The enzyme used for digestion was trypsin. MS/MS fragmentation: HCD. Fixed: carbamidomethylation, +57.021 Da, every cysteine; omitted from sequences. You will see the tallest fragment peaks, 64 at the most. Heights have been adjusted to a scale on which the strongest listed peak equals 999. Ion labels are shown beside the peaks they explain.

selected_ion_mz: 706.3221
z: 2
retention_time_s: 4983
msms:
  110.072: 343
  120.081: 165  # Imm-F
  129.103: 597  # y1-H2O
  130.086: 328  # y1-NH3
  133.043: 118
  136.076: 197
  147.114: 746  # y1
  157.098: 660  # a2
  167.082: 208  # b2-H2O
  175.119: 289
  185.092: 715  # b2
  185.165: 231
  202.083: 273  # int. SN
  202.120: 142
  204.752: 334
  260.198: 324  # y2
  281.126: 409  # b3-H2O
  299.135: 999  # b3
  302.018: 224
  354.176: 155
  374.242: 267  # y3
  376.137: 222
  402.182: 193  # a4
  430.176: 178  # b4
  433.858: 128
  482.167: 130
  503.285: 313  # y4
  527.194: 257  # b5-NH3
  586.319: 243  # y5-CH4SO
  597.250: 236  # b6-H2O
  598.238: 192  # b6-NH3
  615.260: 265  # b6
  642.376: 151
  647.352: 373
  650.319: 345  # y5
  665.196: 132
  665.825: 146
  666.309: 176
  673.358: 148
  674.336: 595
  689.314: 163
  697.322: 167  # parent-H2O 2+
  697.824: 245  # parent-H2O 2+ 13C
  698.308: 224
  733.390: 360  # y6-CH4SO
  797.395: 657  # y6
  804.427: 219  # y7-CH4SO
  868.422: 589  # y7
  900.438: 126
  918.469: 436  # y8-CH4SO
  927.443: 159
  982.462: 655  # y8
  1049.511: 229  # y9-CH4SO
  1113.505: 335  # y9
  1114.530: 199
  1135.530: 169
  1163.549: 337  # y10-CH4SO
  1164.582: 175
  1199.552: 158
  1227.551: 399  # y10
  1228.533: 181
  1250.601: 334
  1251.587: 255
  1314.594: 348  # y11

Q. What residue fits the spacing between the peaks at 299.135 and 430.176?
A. A gap of 131.041 fits methionine (M), residue mass 131.040.

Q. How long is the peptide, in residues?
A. The peptide has 12 residues.

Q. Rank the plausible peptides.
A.
- PSNMNAFM[Oxidation]ENLK (99%)